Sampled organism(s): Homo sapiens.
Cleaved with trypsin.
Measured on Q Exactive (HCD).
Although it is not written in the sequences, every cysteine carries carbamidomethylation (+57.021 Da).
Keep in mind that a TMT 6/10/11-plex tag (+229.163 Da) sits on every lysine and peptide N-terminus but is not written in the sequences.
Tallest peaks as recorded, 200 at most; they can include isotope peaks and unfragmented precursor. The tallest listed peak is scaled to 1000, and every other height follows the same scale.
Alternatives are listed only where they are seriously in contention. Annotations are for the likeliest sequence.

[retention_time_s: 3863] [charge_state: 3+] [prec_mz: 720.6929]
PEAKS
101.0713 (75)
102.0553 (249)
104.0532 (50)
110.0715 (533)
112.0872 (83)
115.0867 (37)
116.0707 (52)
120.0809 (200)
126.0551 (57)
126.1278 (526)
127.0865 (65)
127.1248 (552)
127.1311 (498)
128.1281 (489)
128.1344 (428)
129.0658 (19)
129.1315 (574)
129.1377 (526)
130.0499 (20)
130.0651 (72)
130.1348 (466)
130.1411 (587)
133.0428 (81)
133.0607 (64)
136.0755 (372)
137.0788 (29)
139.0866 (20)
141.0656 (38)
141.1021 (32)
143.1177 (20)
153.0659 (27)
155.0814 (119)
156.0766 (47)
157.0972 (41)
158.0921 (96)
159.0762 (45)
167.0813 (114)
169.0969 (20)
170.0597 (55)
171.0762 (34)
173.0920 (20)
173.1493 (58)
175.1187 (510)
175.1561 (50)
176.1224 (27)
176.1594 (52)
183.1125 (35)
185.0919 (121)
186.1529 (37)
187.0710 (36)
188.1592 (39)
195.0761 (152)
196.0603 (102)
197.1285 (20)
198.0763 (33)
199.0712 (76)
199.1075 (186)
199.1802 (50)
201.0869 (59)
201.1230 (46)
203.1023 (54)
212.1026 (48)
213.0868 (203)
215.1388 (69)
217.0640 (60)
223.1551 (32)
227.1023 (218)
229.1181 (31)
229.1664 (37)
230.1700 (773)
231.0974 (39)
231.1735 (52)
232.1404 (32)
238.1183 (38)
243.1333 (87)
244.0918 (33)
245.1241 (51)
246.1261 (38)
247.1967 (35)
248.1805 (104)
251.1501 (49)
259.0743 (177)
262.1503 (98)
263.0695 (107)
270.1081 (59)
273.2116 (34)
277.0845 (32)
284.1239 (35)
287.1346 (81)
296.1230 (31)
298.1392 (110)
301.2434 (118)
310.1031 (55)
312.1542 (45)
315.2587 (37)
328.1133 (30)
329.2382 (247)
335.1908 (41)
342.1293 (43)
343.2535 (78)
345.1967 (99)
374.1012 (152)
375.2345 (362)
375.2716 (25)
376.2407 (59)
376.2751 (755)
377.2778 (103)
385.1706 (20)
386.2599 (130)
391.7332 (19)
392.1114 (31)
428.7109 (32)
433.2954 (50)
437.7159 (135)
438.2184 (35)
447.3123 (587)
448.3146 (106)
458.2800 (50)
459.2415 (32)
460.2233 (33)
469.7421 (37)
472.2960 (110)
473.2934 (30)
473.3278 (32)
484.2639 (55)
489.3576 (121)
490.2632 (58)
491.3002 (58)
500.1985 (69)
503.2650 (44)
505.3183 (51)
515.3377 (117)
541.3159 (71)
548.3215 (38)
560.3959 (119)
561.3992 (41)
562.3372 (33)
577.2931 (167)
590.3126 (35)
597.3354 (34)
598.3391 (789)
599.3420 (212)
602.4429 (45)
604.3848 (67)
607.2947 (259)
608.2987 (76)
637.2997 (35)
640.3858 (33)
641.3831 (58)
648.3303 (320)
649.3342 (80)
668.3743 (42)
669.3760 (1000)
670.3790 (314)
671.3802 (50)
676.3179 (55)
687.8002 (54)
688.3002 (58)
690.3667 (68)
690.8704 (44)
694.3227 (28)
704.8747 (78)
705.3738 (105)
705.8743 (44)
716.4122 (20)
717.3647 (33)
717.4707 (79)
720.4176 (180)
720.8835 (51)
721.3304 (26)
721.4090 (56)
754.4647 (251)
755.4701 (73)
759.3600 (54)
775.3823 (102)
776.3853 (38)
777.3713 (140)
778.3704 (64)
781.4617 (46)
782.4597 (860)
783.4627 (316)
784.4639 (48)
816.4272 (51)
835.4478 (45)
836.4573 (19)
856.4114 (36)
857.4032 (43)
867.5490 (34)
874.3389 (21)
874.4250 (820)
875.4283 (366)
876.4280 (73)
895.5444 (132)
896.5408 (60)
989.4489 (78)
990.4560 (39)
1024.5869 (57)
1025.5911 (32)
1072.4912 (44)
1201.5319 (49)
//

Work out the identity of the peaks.
102.0553	imm E
104.0532	imm M
112.0872	imm R-NH3
126.1278	tag reporter
127.0865	internal GP-CO
127.1248	tag reporter
127.1311	tag reporter
128.1281	tag reporter
128.1344	tag reporter
129.1315	tag reporter
129.1377	tag reporter
130.1348	tag reporter
130.1411	tag reporter
141.0656	internal AS-H2O
155.0814	internal GP
158.0921	y1-NH3+
159.0762	internal AS
173.0920	internal EA-CO
175.1187	y1+
176.1224	y1+ M+1
183.1125	internal LS-H2O
185.0919	internal PD-CO
187.0710	internal DA
199.1075	internal PE-CO
201.0869	internal EA
201.1230	internal LS
213.0868	internal PD
215.1388	internal IE-CO
227.1023	internal PE
229.1181	internal DL
230.1700	tag ion
231.1735	tag ion M+1
243.1333	internal IE
245.1241	y2-NH3+
259.0743	internal EM(ox)-H2O
262.1503	y2+
263.0695	internal M(ox)D
270.1081	internal GPD
277.0845	internal EM(ox)
284.1239	internal PDA
298.1392	internal PEA
301.2434	a1+
329.2382	b1+
342.1293	internal DPE
374.1012	internal EM(ox)D-H2O
375.2345	y3+
376.2407	y3+ M+1
385.1706	internal PEAS
386.2599	b2+
392.1114	internal EM(ox)D
428.7109	y8-H2O++
437.7159	y8++
438.2184	y8++ M+1
490.2632	y4+
500.1985	internal PEASD
577.2931	y5+
598.3391	b4+
599.3420	b4+ M+1
641.3831	a5+
648.3303	y6+
649.3342	y6+ M+1
669.3760	b5+
670.3790	b5+ M+1
671.3802	b5+ M+2
754.4647	a6+
755.4701	a6+ M+1
759.3600	y7-H2O+
777.3713	y7+
778.3704	y7+ M+1
782.4597	b6+
783.4627	b6+ M+1
784.4639	b6+ M+2
856.4114	y8-H2O+
857.4032	y8-NH3+
867.5490	a7+
874.4250	y8+
875.4283	y8+ M+1
876.4280	y8+ M+2
895.5444	b7+
896.5408	b7+ M+1
989.4489	y9+
990.4560	y9+ M+1
1024.5869	b8+
1025.5911	b8+ M+1
1072.4912	y10-CH4SO+
1201.5319	y11-CH4SO+

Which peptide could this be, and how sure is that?
VGPDALIEM(ox)DPEASDLSR
Assignment confidence: firm

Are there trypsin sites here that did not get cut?
There are none.

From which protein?
Cartilage acidic protein 1 (CRTAC1, Q9NQ79), residues 203 to 220.